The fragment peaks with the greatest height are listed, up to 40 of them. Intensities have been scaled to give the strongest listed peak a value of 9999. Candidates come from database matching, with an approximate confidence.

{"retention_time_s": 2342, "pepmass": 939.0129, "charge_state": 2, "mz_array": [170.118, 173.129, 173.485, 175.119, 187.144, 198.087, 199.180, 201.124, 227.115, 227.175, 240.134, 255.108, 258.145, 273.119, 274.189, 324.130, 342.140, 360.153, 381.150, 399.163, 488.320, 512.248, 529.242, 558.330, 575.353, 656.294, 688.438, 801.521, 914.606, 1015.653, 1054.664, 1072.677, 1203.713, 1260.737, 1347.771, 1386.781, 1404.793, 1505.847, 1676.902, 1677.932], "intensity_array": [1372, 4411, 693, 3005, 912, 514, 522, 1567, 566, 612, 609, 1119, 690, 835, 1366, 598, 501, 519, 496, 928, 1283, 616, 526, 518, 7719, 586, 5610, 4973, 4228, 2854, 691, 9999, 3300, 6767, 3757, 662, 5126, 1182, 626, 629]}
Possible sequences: {"SLGGGTGSGMGTLLISK[hydroxyisobutyryl]VR": "high"}
Modified residues: hydroxyisobutyrylation on K17 | Elemental formula: C79H141N23O27S | Matched intensity: 88% | Source protein: Tubulin beta-3 chain (Tubb3, Q9ERD7) | Species: Mus musculus | Neutral mass: 1876.011 Da | Order not shown by the fragments: S1-L2
Assigned peaks: 173.129 a2, 175.119 y1, 199.180 int LL-28, 201.124 b2, 227.175 int LL, 240.134 b3-18, 258.145 b3, 273.119 int GGGT, 274.189 y2, 488.320 y3, 512.248 b7-18, 558.330 y4-17, 575.353 y4, 688.438 y5, 801.521 y6, 914.606 y7, 1015.653 y8, 1054.664 y9-18, 1072.677 y9, 1203.713 y10, 1260.737 y11, 1347.771 y12, 1386.781 y13-18, 1404.793 y13, 1505.847 y14, 1676.902 y17

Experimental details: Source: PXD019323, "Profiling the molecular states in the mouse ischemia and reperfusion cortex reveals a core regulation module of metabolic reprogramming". Biological source: Mus musculus. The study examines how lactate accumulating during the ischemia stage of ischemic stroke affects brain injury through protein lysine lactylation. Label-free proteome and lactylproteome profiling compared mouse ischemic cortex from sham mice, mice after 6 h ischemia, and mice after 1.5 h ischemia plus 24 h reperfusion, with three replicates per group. Enzymatic digestion was performed using trypsin. Fragmentation was carried out by HCD, with Q Exactive Plus as the instrument.